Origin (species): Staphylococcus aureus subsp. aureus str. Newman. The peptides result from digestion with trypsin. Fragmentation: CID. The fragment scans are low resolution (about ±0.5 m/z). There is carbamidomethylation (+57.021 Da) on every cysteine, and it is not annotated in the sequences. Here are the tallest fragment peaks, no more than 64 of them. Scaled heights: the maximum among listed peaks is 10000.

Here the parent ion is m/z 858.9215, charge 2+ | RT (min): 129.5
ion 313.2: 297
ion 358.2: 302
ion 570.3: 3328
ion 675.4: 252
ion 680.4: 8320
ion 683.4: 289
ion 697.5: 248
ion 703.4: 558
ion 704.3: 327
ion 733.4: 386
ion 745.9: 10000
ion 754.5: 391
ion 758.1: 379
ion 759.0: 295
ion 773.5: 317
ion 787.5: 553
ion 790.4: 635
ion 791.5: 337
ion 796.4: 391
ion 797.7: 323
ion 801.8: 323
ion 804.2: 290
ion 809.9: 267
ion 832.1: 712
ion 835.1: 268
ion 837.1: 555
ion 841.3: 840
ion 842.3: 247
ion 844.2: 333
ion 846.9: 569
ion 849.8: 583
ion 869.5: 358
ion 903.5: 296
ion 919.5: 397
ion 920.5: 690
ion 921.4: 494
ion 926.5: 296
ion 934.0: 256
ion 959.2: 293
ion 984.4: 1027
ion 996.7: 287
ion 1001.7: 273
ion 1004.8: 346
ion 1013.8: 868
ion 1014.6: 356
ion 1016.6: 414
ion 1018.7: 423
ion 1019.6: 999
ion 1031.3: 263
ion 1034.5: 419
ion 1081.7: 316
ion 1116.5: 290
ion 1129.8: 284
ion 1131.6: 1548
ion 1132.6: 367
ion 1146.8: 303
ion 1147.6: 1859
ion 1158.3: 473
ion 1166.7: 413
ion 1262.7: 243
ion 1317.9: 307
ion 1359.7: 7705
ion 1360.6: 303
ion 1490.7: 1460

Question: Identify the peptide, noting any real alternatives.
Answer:
- IIMPMFDDALPYYK | 99%

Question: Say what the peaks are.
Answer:
| m/z | ion |
|---|---|
| 745.9 | y12^2 |
| 680.4 | y11^2 |
| 1359.7 | y11 |
| 570.3 | y4 |
| 1147.6 | b10 |
| 1131.6 | y9 |
| 1490.7 | y12 |
| 984.4 | y8 |
| 1034.5 | b9 |
| 1016.6 | b9-H2O |
| 754.5 | y6 |
| 733.4 | b6 |
| 1132.6 | y9+i |
| 869.5 | y7 |
| 1360.6 | y11+i |
| 358.2 | b3 |
| 683.4 | y5 |
| 1262.7 | y10 |

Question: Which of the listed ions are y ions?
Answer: y4, y5, y6, y7, y8, y9, y10, y11 and y12.

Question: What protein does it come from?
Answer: Uncharacterized protein (NWMN_0799, A0A0H3K6Z1), residues 105 to 118.

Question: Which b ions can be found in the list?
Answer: b3, b6, b9 and b10.

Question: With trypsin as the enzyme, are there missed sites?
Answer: There are none.